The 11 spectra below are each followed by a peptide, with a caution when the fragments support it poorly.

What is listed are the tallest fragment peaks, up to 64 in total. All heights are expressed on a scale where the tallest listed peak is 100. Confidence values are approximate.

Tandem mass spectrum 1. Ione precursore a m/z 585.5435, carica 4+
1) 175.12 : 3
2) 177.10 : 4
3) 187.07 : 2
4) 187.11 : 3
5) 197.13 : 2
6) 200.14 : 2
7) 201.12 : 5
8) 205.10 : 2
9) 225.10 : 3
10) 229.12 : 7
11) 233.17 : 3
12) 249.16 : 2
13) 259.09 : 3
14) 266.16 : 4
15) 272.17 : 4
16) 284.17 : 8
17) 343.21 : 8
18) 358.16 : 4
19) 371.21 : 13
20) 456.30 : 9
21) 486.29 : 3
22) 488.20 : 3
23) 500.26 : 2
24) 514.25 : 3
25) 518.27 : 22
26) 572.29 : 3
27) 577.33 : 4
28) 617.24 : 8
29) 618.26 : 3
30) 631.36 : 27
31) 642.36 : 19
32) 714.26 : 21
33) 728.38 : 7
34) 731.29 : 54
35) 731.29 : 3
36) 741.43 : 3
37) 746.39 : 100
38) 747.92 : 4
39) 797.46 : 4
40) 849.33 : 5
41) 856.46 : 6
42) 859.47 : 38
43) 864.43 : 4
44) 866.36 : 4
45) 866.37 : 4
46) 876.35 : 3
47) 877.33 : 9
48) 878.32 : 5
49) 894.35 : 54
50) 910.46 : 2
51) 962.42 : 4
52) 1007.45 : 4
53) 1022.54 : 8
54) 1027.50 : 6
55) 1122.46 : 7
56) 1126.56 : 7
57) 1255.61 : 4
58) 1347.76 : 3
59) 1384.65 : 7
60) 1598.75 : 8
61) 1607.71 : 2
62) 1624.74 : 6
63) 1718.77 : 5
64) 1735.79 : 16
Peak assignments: y1 +R 175.12, y2 +P 272.17, y3 +A 343.21, y4 +I 456.30, y6 +GE 642.36, y7 +V 741.43, y8 +D 856.46, b2 +KH 266.16, b8 864.43, b9 +Y 1027.50, b9++ 514.25, b10 +V 1126.56, b11 +E 1255.61, b12 +E 1384.65, b14 +VD 1598.75, y5-H2O++ 284.17
Top candidate: KHPDADSLYVEEVDVGEIAPR
How sure: 99%
Calculated mass: 2338.1441 Da
Intensity explained: 17%
Source protein: Aminoacyl tRNA synthase complex-interacting multifunctional protein 1 (AIMP1, Q12904)
Protein positions: 167-187

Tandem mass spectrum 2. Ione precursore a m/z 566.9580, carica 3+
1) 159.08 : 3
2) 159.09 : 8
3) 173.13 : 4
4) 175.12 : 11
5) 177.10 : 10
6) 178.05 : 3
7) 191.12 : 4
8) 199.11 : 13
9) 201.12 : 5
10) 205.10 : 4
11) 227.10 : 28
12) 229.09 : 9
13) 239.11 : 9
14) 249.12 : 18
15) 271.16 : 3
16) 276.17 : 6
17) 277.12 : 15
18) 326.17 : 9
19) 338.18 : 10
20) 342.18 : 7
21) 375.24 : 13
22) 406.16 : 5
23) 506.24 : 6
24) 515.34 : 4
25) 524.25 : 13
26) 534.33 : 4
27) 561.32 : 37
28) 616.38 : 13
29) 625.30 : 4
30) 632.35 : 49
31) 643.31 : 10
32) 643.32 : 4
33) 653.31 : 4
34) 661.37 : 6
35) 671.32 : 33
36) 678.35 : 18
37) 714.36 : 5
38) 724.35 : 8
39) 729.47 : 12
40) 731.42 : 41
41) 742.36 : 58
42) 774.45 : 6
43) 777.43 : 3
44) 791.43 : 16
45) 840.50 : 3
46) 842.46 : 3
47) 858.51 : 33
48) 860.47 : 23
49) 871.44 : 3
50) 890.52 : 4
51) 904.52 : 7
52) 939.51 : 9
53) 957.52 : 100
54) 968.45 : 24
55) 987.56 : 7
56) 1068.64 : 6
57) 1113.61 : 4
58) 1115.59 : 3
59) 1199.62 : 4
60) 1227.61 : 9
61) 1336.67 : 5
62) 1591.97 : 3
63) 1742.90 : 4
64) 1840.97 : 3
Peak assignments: y1 +R 175.12, y2 +T 276.17, y3 +V 375.24, y4 +W 561.32, y5 +A 632.35, y6 +V 731.42, y7 +E 860.47, y8 +P 957.52, b2 +TH 239.11, b3 +V 338.18, b5 +AD 524.25, b6 +F 671.32, b7 +A 742.36, b9 +PE 968.45, y7-H2O 842.46, y8-H2O 939.51, b5-H2O 506.24, b6-H2O 653.31, b7-H2O 724.35, a6 643.32, a7 714.36, internal-VT-CO 173.13, internal-PE-CO 199.11, internal-VT 201.12, internal-PE 227.10, internal-PEV 326.17, Imm-W 159.09
Top candidate: THVADFAPEVAWVTR
How sure: 99%
Calculated mass: 1697.8526 Da
Intensity explained: 66%
Source protein: Bifunctional glutamate/proline--tRNA ligase (EPRS1, P07814)
Protein positions: 1092-1106

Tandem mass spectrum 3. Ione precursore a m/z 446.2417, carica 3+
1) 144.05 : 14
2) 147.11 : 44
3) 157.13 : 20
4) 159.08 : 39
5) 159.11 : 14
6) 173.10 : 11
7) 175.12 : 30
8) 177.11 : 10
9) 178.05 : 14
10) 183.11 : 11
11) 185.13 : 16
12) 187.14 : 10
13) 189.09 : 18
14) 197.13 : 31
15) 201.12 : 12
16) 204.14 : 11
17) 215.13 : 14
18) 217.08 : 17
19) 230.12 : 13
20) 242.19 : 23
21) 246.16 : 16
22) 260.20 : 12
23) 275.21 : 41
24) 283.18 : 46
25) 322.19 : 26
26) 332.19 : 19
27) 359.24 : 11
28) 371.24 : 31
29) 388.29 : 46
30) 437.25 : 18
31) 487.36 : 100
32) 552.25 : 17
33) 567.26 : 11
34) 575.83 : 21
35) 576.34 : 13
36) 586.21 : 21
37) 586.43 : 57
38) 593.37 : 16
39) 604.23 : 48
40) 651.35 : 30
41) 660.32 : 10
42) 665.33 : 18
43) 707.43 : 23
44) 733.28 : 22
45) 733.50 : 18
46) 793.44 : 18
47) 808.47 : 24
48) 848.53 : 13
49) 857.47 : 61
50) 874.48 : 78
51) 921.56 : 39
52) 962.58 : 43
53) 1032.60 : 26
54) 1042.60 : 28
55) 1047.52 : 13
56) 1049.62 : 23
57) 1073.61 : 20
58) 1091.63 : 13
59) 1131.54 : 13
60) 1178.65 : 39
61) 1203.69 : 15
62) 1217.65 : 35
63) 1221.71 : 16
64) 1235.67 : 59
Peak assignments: y1 +K 147.11, y2 +K 275.21, y3 +L 388.29, y4 +V 487.36, y5 +V 586.43, y6 +F 733.50, y7 +D 848.53, y8 +N 962.58, y9 +E 1091.63, y10 +S 1178.65, y11 +G 1235.67, b2 +TG 159.08, b6 604.23, y9-H2O 1073.61, y11-H2O 1217.65, b6-H2O 586.21, b7-H2O 733.28, internal-SE-CO 189.09, internal-SE 217.08, internal-LK 242.19
Top candidate: TGSENDFVVLKK
How sure: 99%
Calculated mass: 1335.7034 Da
Intensity explained: 44%
Source protein: Keratin, type II cytoskeletal 1b (KRT77, Q7Z794)
Protein positions: 262-273

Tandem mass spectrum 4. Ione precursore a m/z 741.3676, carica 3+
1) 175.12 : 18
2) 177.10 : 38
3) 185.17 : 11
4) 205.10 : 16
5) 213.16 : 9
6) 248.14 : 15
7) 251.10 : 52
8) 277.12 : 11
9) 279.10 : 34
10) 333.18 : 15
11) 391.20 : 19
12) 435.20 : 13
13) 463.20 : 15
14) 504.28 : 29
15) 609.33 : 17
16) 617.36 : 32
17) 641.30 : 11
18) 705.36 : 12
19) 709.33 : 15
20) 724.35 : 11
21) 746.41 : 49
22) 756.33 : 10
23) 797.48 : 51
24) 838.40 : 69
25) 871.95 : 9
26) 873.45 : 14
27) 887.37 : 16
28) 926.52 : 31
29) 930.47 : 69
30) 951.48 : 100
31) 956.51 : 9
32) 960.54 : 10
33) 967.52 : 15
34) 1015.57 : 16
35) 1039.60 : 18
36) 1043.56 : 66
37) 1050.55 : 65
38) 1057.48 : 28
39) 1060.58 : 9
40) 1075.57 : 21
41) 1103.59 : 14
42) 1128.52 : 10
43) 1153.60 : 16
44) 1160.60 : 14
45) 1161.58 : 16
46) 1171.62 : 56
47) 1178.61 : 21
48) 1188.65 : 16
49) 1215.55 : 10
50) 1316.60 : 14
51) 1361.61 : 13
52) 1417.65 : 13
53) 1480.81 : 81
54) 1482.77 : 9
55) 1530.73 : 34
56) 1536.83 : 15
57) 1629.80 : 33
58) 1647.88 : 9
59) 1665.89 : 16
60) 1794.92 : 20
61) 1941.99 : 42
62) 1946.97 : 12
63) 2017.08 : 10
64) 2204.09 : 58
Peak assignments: y1 +R 175.12, y5 641.30, y6 +D 756.33, y7 +M 887.37, y9 +GI 1057.48, y10 +A 1128.52, y11 +S 1215.55, y12 +T 1316.60, y13 +T 1417.65, y13++ 709.33, y14 +L 1530.73, y15 +V 1629.80, y16++ +I 871.95, y18 +GF 1946.97, b4-NH3 463.20, a2 248.14
Top candidate: QFGFIVLTTSAGIMDHEEAR
How sure: 99%
Calculated mass: 2221.0838 Da
Intensity explained: 16%
Source protein: Small ribosomal subunit protein uS8 (RPS15A, P62244)
Protein positions: 98-117

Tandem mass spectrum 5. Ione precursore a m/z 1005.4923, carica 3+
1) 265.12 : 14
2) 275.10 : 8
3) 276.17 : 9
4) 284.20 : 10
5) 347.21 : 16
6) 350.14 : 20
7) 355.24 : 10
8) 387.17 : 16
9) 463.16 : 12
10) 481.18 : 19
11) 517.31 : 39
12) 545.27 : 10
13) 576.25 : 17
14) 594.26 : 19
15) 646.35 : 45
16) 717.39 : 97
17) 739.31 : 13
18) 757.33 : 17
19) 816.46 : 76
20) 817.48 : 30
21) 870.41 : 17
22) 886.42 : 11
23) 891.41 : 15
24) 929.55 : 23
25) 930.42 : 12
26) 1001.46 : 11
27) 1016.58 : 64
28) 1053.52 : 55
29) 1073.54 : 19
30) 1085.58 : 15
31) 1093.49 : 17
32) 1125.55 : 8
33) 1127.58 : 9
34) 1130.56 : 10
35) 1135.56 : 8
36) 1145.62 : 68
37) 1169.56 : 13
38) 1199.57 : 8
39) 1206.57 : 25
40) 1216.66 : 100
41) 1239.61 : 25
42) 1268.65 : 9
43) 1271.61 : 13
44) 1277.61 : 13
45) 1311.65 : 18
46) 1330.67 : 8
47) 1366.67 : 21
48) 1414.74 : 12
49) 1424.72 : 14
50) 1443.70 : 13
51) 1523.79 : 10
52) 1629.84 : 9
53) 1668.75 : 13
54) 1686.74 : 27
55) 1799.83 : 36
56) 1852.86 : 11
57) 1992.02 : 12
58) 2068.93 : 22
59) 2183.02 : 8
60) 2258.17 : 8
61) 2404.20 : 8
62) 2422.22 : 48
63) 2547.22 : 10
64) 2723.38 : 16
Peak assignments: y2 +TR 276.17, y3 +A 347.21, y5 +GL 517.31, y6 +E 646.35, y7 +A 717.39, y8 +V 816.46, y9 +L 929.55, y10 +S 1016.58, y11 +E 1145.62, y12 +A 1216.66, y16 1629.84, y22 2258.17, b3 +EYG 350.14, b4 +M 481.18, b5 +I 594.26, b6 +Y 757.33, b7 +L 870.41, b11 1271.61, y23-NH3 2404.20, b2-H2O 275.10, b4-H2O 463.16, b5-H2O 576.25, b6-H2O 739.31, b16-NH3++ 891.41, b17-NH3 1852.86, b19-NH3 2068.93, a2 265.12, internal-LVA 284.20
Top candidate: EYGMIYLGKDTNGENIAESLVAEGLATR
How sure: 90%
Calculated mass: 3013.4703 Da
Intensity explained: 57%
Source protein: Staphylococcal nuclease domain-containing protein 1 (SND1, Q7KZF4)
Protein positions: 108-135

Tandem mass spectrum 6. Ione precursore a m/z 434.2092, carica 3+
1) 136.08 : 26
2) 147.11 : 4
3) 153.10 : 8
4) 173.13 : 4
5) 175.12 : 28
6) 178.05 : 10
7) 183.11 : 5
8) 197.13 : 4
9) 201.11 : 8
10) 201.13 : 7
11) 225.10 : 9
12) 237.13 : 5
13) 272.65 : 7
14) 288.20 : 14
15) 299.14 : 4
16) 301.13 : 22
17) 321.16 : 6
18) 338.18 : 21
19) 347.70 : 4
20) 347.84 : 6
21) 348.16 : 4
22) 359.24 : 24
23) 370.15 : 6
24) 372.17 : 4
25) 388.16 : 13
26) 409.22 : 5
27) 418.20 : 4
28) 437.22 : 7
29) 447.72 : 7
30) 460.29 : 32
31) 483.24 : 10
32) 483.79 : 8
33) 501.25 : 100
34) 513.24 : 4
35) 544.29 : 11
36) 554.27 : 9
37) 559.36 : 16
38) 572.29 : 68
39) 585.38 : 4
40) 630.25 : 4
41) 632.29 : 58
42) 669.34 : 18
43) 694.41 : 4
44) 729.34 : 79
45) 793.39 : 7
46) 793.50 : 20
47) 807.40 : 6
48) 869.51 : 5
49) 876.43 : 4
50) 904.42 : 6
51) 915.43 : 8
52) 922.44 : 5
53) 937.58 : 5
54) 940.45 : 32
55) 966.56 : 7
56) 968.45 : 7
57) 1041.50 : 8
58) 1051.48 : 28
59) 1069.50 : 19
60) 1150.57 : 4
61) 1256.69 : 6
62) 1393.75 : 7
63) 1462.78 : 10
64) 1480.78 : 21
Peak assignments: y1 +R 175.12, y2 +Y 338.18, y4 +MY 632.29, y5 +P 729.34, b2 +YH 301.13, b3 +S 388.16, b4 +L 501.25, b5 +A 572.29, b6 +P 669.34, y2-NH3 321.16, b3-H2O 370.15, b4-H2O 483.24, b5-H2O 554.27, a5 544.29, internal-SL-CO 173.13, internal-SL-H2O 183.11, internal-SL 201.13, internal-HS 225.10, Imm-Y 136.08
Top candidate: YHSLAPMYYR
How sure: 99%
Calculated mass: 1299.6070 Da
Intensity explained: 55%

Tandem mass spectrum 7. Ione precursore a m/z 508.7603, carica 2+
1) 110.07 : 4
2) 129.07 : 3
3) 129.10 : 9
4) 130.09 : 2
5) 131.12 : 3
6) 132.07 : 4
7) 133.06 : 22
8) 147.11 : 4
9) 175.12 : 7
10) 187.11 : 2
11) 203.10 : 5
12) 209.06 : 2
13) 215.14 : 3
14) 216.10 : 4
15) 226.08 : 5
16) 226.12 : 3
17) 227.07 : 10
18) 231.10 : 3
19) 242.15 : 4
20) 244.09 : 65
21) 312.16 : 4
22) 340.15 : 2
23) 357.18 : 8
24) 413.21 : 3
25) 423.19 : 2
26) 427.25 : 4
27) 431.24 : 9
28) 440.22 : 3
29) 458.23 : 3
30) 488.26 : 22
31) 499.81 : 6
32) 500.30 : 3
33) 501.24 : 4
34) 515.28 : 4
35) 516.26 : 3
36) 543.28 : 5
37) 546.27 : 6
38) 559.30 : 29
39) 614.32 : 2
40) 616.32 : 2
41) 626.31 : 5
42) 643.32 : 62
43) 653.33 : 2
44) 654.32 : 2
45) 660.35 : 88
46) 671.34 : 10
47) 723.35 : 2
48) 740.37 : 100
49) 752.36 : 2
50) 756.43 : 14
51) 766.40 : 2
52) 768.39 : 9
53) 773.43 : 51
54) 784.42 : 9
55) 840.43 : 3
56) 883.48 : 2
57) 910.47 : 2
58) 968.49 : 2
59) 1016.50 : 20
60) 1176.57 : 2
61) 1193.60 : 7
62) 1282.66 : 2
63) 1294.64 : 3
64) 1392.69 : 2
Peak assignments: y1 +R 175.12, y4 +NAA 431.24, y5 +G 488.26, y6 +A 559.30, y7 +T 660.35, y8 +I 773.43, b2 +DQ 244.09, b3 +I 357.18, b4 +T 458.23, y7-NH3 643.32, y9-H2O 883.48, b2-H2O 226.08, b2-NH3 227.07, b3-NH3 340.15, b4-H2O 440.22, a2 216.10, internal-AG 129.07, internal-IT 215.14, internal-QI 242.15
Top candidate: DQITAGNAAR
How sure: 99%
Calculated mass: 1015.5047 Da
Intensity explained: 55%
Source protein: Bifunctional phosphoribosylaminoimidazole carboxylase/phosphoribosylaminoimidazole succinocarboxamide synthetase (PAICS, P22234)
Protein positions: 37-46

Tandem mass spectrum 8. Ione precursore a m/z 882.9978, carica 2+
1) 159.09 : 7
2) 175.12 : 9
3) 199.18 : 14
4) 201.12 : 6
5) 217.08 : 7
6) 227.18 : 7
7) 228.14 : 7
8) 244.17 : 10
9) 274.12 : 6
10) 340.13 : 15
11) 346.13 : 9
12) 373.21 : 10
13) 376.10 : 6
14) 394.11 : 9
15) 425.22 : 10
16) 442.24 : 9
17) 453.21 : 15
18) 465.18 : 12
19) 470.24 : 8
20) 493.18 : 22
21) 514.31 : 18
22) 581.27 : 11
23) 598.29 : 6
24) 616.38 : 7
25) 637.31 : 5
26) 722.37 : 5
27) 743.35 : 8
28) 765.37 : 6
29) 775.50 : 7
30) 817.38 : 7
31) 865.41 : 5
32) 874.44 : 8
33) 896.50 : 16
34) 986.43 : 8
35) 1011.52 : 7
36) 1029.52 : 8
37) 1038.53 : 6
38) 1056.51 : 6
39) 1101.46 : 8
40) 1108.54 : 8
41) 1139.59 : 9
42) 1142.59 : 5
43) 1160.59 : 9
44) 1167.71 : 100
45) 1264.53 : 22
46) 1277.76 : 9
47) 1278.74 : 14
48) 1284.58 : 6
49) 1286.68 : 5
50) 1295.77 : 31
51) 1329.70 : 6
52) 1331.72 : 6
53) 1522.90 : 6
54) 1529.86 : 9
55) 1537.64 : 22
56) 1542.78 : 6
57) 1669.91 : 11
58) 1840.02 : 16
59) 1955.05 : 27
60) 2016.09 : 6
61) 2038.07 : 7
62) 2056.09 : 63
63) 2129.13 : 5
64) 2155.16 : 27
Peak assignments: y2 +PK 244.17, y6 616.38, y11 1167.71, y12 +Q 1295.77, y15 +GGI 1522.90, b6 470.24, b7 +Q 598.29, y12-H2O 1277.76, y12-NH3 1278.74, b5-NH3 340.13, b6-NH3 453.21, b7-NH3 581.27, b14-H2O 1331.72, a6 442.24, internal-GGI 228.14, internal-SLTA 373.21
Top candidate: GNAGGIQPDLLISLTAPK
How sure: 90%
Calculated mass: 1763.9781 Da
Intensity explained: 34%
Source protein: NAD(P)H-hydrate epimerase (NAXE, Q8NCW5)
Protein positions: 228-245

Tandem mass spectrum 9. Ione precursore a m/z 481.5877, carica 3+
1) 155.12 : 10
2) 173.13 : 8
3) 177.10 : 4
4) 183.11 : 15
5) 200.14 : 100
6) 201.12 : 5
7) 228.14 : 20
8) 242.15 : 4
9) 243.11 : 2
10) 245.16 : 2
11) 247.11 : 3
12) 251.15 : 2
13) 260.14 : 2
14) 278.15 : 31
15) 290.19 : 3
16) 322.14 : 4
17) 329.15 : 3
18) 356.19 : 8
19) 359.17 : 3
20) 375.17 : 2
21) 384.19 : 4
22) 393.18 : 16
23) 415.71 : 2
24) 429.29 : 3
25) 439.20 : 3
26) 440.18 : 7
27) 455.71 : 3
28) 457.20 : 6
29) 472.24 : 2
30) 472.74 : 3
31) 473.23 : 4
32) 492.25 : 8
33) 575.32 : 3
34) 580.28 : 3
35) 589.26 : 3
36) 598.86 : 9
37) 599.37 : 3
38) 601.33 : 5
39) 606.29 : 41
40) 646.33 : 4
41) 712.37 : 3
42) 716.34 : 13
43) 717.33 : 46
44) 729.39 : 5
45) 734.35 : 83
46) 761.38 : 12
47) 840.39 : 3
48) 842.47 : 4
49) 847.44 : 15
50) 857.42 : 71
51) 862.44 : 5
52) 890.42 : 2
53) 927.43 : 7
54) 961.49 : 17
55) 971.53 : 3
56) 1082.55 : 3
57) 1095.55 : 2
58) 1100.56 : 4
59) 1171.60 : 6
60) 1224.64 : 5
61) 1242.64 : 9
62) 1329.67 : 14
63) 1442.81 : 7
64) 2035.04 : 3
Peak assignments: y4 429.29, y6 +GD 601.33, y7 +Q 729.39, y8 +I 842.47, y9 +E 971.53, y10 +E 1100.56, y11 +A 1171.60, y12 +A 1242.64, y13 +S 1329.67, b2 +LS 201.12, b5 +AAE 472.24, y7-NH3 712.37, y7-H2O++ 356.19, y10-H2O 1082.55, y12-H2O 1224.64, b2-H2O 183.11, a2 173.13
Top candidate: LSAAEEIQGDGPKK
How sure: 90%
Calculated mass: 1441.7413 Da
Intensity explained: 14%
Source protein: Protein PAT1 homolog 1 (PATL1, Q86TB9)
Protein positions: 443-456

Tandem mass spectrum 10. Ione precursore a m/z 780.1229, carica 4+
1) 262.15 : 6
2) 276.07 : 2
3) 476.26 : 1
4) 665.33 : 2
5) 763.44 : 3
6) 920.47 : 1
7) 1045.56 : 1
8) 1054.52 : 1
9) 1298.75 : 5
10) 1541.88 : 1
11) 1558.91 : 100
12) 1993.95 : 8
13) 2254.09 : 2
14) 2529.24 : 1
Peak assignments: y4 476.26, y19 1993.95, y19+++ 665.33, y21 +FL 2254.09, y23 +QF 2529.24, b2 +C[+57.0215]D 276.07
Top candidate: C[+57.0215]DISLQFFLPFSLGKEDGSGDRGDGPFR
How sure: 60%

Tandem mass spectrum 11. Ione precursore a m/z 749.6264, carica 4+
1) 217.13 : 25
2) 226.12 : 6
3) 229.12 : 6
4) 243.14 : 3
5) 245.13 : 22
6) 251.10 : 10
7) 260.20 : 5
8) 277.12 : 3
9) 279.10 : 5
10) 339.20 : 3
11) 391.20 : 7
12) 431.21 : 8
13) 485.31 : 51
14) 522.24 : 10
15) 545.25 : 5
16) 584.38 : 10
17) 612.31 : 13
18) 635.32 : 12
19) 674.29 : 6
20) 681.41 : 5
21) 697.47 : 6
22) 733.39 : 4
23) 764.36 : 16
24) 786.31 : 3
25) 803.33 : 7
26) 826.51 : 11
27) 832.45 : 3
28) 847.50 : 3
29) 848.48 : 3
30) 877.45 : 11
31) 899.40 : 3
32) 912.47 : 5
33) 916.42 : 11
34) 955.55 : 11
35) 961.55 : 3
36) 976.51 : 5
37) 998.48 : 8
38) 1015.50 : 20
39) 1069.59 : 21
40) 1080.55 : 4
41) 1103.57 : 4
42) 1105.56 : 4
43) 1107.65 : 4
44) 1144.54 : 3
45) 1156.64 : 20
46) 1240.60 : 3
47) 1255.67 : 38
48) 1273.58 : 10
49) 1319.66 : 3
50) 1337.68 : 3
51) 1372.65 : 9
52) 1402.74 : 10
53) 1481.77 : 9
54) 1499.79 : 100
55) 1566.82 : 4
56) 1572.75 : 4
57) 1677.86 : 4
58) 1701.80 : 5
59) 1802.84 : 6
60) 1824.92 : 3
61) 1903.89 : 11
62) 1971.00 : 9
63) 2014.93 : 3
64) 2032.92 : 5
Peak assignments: y12 1572.75, y13 +E 1701.80, y14 +T 1802.84, y15 +T 1903.89, y16 +E 2032.92, y16-H2O 2014.93, b4-NH3 485.31
Top candidate: KLFIGGLSFETTEESLRNYYEQWGK
How sure: 60%

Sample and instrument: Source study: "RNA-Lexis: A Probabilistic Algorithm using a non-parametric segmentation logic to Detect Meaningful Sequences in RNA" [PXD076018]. The specimen is from Homo sapiens. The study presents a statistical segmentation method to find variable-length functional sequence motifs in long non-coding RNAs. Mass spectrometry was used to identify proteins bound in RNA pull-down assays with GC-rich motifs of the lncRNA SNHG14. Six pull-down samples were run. Digestion of the proteins employed trypsin. Instrument = Orbitrap Exploris 480. The software merged each recognised isotope cluster into one peak at charge 1.